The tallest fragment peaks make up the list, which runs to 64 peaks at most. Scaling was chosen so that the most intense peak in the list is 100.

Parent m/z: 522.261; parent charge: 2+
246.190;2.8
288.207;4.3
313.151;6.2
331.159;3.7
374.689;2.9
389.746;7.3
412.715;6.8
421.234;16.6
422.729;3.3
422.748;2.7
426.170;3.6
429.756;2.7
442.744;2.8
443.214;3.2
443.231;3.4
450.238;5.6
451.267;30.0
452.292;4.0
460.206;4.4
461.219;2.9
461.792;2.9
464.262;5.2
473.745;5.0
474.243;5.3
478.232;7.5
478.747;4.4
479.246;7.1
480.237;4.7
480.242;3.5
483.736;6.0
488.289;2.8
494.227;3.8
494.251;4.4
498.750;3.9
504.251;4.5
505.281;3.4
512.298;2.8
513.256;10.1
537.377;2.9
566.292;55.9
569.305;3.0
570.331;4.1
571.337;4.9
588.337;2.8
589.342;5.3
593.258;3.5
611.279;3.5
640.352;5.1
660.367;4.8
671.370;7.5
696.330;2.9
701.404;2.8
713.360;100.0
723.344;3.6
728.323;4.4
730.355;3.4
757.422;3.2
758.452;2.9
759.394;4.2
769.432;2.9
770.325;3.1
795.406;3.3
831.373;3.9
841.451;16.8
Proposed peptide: SDKFDYLR (prob. 0.99)
PTMs: none
Chemical formula: C47H70N12O15
Calculated mass: 1042.5084 Da
Backbone bonds with an ion: 6 of 7
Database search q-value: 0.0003
Precursor neutral mass: 1042.507 Da
Ions assigned: y5 at 713.36 | y4 at 566.29 | y3 at 451.27 | y6 at 841.45 | y6²⁺ at 421.23 | prec-H2O²⁺ at 513.26 | b4 at 478.23 | y6-NH3²⁺ at 412.72 | b3-H2O at 313.15 | a4 at 450.24 | y7²⁺ at 478.75 | y2 at 288.21 | b3 at 331.16 | internal FDY at 426.17 | b5 at 593.26 | y5-NH3 at 696.33

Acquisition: Material from Phocaeicola dorei CL02T00C15 was analysed. Biofilms in SAB+ medium under anaerobic conditions; tryptic digestion; label-free nanoLC (C18 PepSep) coupled to timsTOF Pro in DDA-PASEF mode. Recorded for this sample: strain: CL02T00C15; medium: SAB+ broth. Proteolysis: trypsin. Measurements were performed with timsTOF Pro as the instrument.